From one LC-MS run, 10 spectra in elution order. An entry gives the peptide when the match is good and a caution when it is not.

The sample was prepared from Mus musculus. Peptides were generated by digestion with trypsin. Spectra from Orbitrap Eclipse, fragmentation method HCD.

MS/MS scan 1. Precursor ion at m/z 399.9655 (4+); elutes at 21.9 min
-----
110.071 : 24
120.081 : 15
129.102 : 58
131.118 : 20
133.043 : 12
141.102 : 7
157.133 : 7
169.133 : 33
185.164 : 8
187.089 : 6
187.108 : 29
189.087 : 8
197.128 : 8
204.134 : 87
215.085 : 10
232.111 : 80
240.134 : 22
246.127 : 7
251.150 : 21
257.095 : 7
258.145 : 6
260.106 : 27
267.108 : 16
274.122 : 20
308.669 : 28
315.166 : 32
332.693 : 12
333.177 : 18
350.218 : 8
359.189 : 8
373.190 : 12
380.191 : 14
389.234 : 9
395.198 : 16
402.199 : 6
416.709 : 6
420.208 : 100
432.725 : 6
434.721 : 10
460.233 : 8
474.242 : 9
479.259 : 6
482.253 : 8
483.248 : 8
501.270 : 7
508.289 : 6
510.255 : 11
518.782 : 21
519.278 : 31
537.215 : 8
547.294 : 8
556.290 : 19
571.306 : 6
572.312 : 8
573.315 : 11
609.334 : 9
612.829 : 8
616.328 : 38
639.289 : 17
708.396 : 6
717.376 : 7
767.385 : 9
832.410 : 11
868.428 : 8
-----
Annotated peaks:
imm. H 110.071
y1-H2O 129.102
imm. C(cam) 133.043
a2 246.127
b2 274.122
y5(2+) 308.669
y2-H2O 315.166
y2 333.177
VLH internal 350.218
y6(2+) 359.189
b3 373.190
LHE internal 380.191
y3-H2O 402.199
y3 420.208
VLHE internal 479.259
b8-H2O(2+) 482.253
y4-H2O 501.270
LHEK internal 508.289
y4 519.278
y9(2+) 556.290
y10(2+) 612.829
y5 616.328
y6 717.376
Candidate: LC[+57.0215]VLHEKTPVSE[+57.0215]K
Confidence: low
Other candidates: LC[+57.0215]VLHEKTPVSEK[+57.0215] (very low)
The site of the modification is ambiguous.

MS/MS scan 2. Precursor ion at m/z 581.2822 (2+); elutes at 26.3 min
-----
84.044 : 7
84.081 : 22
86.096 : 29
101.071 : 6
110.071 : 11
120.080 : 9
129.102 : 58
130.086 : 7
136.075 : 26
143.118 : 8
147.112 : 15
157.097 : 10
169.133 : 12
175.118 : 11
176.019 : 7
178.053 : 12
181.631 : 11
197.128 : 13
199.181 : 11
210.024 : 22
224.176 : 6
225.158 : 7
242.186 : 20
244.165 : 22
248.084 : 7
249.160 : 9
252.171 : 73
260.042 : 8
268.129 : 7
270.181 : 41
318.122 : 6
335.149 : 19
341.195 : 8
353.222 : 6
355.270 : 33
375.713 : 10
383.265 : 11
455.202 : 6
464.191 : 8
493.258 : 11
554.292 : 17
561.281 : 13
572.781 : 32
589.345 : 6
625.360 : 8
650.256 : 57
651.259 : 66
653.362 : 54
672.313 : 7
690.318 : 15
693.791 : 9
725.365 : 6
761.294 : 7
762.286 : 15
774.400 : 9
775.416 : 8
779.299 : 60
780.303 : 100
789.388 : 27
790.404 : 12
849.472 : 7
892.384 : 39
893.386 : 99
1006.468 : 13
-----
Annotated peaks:
imm. E-H2O 84.044
imm. L/I 86.096
a1 129.102
y1 175.118
a2 242.186
b2-H2O 252.171
b2 270.181
y2-NH3 318.122
y2 335.149
a3 355.270
b3 383.265
y3 464.191
y5 650.256
y6-H2O 761.294
y6 779.299
y7 892.384
Candidate: K[+27.9949]LLEGEEC[+57.0215]R
Confidence: low
Other candidates: [+27.9949]-KLLEGEEC[+57.0215]R (very low)
The site of the modification is ambiguous.

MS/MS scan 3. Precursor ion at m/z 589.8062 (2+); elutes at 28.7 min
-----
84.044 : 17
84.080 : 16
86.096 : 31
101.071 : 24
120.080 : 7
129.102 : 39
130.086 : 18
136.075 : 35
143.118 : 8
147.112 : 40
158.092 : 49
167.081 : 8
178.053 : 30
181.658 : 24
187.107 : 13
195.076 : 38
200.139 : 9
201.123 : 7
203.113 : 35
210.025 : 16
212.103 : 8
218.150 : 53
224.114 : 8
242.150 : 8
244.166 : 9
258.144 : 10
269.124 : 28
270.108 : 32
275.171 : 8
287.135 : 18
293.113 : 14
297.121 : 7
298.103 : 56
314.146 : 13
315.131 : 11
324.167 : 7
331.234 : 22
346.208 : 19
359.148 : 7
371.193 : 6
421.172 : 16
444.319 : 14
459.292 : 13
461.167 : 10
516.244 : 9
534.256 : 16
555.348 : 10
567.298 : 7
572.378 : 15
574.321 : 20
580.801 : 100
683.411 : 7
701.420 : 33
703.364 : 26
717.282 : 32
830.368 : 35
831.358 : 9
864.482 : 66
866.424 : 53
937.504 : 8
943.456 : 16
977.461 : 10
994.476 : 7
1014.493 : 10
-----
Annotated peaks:
imm. E-H2O 84.044
imm. K-NH3 84.080
imm. L/I 86.096
a1 101.071
y1-H2O 129.102
y1-NH3 130.086
imm. Y 136.075
y1 147.112
y2-H2O 200.139
y2-NH3 201.123
y2 218.150
QL internal 242.150
a2 287.135
YE internal 293.113
b2-H2O 297.121
b2-NH3 298.103
b2 315.131
y3 331.234
EQL internal 371.193
YEQ internal 421.172
y4 444.319
b3-NH3 461.167
YEQL internal 534.256
y5-NH3 555.348
y5 572.378
prec-H2O(2+) 580.801
y6-H2O 683.411
y6 701.420
b5-H2O 717.282
b6-H2O 830.368
b6-NH3 831.358
y7 864.482
b7-H2O 943.456
b8-H2O 1014.493
Candidate: QE[+57.0215]YEQLIAK
Confidence: medium
Other candidates: none

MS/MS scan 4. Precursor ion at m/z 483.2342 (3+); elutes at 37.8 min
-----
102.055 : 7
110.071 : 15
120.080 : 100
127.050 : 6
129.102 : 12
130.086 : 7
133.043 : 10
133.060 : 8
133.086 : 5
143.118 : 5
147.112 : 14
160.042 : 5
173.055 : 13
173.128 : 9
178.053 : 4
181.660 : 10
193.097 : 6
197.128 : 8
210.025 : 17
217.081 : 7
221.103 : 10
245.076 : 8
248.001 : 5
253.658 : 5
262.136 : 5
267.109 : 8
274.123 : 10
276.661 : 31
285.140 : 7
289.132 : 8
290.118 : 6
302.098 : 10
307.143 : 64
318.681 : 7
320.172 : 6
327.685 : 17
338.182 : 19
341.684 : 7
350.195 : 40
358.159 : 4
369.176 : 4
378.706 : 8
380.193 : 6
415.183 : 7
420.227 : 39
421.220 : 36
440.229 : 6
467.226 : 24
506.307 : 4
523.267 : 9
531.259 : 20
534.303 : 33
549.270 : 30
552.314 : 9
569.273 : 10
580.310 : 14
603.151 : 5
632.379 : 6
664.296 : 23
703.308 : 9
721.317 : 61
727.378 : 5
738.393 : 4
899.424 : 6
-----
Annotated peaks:
imm. E 102.055
imm. H 110.071
imm. F 120.080
y1-H2O 129.102
y1-NH3 130.086
imm. C(cam) 133.043
y1 147.112
GD internal 173.055
a2 173.128
DE-CO internal 217.081
DE internal 245.076
HT[+27.9949] internal 267.109
LC[+57.0215] internal 274.123
y2-H2O 289.132
y2-NH3 290.118
GDE internal 302.098
y2 307.143
b3-H2O 320.172
b3 338.182
DEL internal 358.159
LHT[+27.9949] internal 380.193
GDEL internal 415.183
y3 420.227
b4 467.226
y4-H2O 531.259
y4 549.270
a5 552.314
b5 580.310
y5 664.296
y6-H2O 703.308
y6 721.317
b6 727.378
b8 899.424
Candidate: SLHT[+27.9949]LFGDELC[+57.0215]K
Confidence: medium
Other candidates: [+27.9949]-SLHTLFGDELC[+57.0215]K (very low)
The site of the modification is ambiguous.

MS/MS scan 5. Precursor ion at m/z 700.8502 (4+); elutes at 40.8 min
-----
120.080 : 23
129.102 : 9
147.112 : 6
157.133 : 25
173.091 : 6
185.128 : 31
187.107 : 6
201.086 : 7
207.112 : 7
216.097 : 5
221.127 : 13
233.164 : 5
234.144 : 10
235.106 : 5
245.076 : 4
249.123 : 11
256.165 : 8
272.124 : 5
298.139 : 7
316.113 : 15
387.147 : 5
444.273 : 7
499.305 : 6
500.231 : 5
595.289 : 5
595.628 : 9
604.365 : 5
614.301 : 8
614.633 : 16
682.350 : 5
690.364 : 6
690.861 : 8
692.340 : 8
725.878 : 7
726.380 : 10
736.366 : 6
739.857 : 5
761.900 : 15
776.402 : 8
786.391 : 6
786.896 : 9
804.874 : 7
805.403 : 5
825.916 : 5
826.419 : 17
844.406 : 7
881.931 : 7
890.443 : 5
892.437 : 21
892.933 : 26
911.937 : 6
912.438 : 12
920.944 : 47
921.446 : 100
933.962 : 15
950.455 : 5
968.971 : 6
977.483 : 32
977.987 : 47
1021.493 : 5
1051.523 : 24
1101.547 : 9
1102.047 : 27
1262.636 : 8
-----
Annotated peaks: no ion series assigned
Candidate: none found

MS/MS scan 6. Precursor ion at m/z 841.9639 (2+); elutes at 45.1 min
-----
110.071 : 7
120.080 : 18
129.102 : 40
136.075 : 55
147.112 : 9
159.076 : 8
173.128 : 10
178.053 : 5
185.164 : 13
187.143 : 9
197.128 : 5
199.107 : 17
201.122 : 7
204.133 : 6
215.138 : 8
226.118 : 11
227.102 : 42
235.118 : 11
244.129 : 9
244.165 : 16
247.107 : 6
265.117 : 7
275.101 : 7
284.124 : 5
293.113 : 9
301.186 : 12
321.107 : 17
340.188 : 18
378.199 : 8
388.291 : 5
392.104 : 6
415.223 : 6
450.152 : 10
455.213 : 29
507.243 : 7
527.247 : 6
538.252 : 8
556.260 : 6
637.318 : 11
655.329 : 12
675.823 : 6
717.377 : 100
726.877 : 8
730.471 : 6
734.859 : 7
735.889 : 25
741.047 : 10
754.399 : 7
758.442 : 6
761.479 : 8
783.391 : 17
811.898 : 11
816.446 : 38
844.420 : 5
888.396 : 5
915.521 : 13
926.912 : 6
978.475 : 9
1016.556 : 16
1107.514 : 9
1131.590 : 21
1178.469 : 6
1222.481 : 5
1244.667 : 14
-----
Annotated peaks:
y1-H2O 129.102
y1 147.112
a2 185.164
PEL internal 340.188
PELD internal 455.213
y4 507.243
PELDT internal 556.260
PELDTV internal 655.329
y6 717.377
y13-H2O(2+) 726.877
y13(2+) 735.889
y7 816.446
y8 915.521
y9 1016.556
y10 1131.590
y11 1244.667
Candidate: LVPELDTVVPLE[+57.0215]SSK
Confidence: very low
Other candidates: none

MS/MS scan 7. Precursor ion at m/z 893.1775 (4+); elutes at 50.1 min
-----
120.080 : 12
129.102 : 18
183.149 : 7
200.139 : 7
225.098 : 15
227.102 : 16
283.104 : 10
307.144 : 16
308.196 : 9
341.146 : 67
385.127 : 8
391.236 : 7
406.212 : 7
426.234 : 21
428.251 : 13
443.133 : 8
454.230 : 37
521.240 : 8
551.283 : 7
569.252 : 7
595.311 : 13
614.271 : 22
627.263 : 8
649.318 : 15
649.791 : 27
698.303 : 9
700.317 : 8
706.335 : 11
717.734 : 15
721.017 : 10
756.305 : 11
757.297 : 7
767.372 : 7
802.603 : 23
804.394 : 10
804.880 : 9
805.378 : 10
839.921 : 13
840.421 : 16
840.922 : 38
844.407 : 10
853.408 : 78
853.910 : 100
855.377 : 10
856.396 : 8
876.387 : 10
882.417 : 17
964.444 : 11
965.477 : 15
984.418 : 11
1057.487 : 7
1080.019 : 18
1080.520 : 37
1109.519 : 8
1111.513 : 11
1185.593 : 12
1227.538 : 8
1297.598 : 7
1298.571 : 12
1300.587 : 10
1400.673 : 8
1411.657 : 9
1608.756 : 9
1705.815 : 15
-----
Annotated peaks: no ion series assigned
Candidate: none found

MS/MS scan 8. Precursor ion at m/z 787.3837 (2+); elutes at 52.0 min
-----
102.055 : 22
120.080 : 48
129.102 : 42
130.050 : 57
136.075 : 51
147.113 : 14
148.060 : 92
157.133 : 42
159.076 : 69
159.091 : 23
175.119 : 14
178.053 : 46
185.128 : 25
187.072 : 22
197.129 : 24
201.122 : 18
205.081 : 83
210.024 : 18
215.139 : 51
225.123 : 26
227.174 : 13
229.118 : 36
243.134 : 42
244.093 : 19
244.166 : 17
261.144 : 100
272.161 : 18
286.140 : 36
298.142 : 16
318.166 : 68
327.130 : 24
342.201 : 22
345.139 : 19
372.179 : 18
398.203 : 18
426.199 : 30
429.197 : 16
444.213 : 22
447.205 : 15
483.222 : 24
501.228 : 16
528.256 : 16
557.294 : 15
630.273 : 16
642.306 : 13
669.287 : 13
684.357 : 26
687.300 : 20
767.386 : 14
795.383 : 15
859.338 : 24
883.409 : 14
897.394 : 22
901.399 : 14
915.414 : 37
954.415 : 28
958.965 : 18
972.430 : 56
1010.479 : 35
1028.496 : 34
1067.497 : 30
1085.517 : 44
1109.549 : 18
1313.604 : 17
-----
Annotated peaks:
imm. E 102.055
y1-H2O 130.050
y1 148.060
y2-H2O 243.134
b3 244.093
y2 261.144
VGE internal 286.140
b4-H2O 327.130
LVE internal 342.201
b4 345.139
y3-H2O 372.179
b5-H2O 426.199
b5 444.213
b6-H2O 483.222
b6 501.228
b7 630.273
b8-H2O 669.287
b8 687.300
b9 859.338
b10-H2O 954.415
b10 972.430
b11-H2O 1067.497
b11 1085.517
b13 1313.604
Candidate: AGDTVGEGD[+57.0215]LLVELE
Confidence: very low
Other candidates: AGDTVGEGDLLVE[+57.0215]LE (very low); AGDTVGE[+57.0215]GDLLVELE (very low)
The site of the modification is ambiguous.

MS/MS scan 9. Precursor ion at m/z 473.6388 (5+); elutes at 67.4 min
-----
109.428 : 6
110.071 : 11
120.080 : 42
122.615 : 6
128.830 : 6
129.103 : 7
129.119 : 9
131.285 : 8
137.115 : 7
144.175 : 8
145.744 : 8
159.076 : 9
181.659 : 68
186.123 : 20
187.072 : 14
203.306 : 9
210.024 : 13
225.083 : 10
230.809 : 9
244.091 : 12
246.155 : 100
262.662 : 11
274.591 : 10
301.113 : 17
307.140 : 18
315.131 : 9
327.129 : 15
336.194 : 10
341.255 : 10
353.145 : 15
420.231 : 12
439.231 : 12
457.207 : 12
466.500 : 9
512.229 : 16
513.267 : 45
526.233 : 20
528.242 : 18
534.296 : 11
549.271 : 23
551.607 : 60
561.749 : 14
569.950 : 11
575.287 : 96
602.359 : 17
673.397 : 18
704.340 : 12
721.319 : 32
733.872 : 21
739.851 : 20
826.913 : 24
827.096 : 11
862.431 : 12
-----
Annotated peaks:
imm. H 110.071
DA-CO internal 159.076
a2 186.123
DA internal 187.072
QD internal 244.091
y2 246.155
QDA internal 315.131
b4 457.207
y13(3+) 513.267
b5 528.242
y14(3+) 551.607
y15(3+) 575.287
y5 602.359
y6 673.397
y12(2+) 733.872
y14(2+) 826.913
y15(2+) 862.431
Candidate: NVQDAIADAEQRGEH[+57.0215]ALKDAR
Confidence: very low
Other candidates: NVQDAIADAEQRGE[+57.0215]HALKDAR (very low); NVQDAIADAE[+57.0215]QRGEHALKDAR (very low)
The site of the modification is ambiguous.

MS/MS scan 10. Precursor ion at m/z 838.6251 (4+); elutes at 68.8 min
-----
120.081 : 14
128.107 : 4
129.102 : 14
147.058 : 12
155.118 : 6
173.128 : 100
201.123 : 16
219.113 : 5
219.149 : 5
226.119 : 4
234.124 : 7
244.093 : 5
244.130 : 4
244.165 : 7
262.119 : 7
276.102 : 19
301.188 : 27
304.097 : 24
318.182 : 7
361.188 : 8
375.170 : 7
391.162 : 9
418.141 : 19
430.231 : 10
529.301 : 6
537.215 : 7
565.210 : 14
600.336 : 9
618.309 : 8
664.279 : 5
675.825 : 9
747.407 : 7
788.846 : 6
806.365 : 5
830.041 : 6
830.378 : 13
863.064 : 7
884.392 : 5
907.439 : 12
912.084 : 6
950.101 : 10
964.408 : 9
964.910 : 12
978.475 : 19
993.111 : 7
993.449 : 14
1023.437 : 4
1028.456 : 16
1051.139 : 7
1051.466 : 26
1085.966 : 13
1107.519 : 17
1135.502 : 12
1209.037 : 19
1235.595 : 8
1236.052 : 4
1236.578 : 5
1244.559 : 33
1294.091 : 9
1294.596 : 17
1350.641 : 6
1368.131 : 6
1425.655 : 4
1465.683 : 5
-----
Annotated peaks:
imm. F 120.081
y1-H2O 129.102
AF internal 219.113
b2-H2O 226.119
NF-CO internal 234.124
EN internal 244.093
b2 244.130
y2 244.165
NF internal 262.119
y3 301.188
FVA internal 318.182
NFV internal 361.188
b3 375.170
ENF internal 391.162
C[+57.0215]AAD internal 418.141
y4 430.231
y5 529.301
y6 600.336
y11(2+) 618.309
y12(2+) 675.825
y7 747.407
y21(3+) 806.365
y22(3+) 830.041
y22(3+)+i 830.378
y23(3+) 863.064
y16(2+) 884.392
y8 907.439
y24(3+) 912.084
y25(3+) 950.101
y17(2+) 964.408
y17(2+)+i 964.910
y9 978.475
y26(3+) 993.111
y26(3+)+i 993.449
y18(2+) 1028.456
y19(2+) 1085.966
y10 1107.519
y20(2+) 1135.502
y21(2+) 1209.037
y22-NH3(2+) 1236.052
y22(2+) 1244.559
y23(2+) 1294.091
y23(2+)+i 1294.596
y12 1350.641
y13 1465.683
Candidate: [+43.0058]-TVMENFVAFVDKC[+57.0215]C[+57.0215]AADDKEAC[+57.0215]FAVEGPK
Confidence: medium
Other candidates: none